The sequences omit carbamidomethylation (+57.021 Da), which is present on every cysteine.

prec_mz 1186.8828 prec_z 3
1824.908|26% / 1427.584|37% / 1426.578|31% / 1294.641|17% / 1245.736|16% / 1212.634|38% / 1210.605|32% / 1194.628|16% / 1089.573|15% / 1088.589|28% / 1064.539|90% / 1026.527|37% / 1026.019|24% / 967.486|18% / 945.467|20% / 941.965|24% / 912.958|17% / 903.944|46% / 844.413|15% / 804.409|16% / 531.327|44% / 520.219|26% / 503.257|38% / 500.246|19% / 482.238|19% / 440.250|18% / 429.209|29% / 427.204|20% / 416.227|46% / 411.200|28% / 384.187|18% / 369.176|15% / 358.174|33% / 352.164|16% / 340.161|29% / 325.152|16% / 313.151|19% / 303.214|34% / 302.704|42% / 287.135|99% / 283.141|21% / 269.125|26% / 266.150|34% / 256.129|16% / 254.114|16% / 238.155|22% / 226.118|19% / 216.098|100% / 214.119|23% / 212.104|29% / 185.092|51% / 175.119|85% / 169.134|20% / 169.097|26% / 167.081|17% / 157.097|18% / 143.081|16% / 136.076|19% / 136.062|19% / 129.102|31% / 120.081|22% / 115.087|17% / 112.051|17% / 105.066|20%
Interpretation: no peptide assigned

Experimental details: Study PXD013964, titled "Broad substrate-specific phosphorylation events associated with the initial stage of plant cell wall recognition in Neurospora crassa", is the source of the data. Organism of origin: Neurospora crassa. Recorded for this sample: strain: FGSC 2489; genotype: wild type; medium: Vogel's salts, pre-grown on 2% sucrose; treatment: cellobiose; dose: 0.5%; time: 2 minute; extract: IMAC phosphopeptide enrichment. The data come from Q Exactive.